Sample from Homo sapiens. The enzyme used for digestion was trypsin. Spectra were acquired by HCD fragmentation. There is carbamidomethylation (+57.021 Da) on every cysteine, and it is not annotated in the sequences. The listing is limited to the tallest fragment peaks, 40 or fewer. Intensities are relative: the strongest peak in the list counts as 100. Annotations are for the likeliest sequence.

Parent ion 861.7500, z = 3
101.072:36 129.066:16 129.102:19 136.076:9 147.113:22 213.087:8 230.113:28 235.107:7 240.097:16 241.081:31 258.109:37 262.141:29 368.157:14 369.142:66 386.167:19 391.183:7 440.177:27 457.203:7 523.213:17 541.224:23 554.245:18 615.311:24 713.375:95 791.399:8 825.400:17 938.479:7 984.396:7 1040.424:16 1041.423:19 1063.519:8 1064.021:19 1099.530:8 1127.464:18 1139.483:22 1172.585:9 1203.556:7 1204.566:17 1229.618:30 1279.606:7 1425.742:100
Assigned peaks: 147.113 y1; 262.141 y2; 391.183 y3; 554.245 y4; 825.400 y7; 938.479 y8; 1172.585 y10; 1229.618 y11; 615.311 y11^2; 1425.742 y13; 713.375 y13^2; 1063.519 y20^2; 258.109 b2; 386.167 b3; 457.203 b4; 129.102 y1-H2O; 240.097 b2-H2O; 241.081 b2-NH3; 368.157 b3-H2O; 369.142 b3-NH3; 440.177 b4-NH3; 541.224 b5-NH3; 984.396 b9-NH3; 1040.424 b10-H2O; 1041.423 b10-NH3; 1139.483 b11-H2O; 101.072 a1; 230.113 a2; 129.066 AG internal; 235.107 AY internal; 136.076 imm. Y; 1064.021 y20^2 isotope
Possible identities:
* QEQATEENAGVPVGPHLSLAYEDK isolated at M+1 55%
* QEQATEEN[Deamidated]AGVPVGPHLSLAYEDK 35%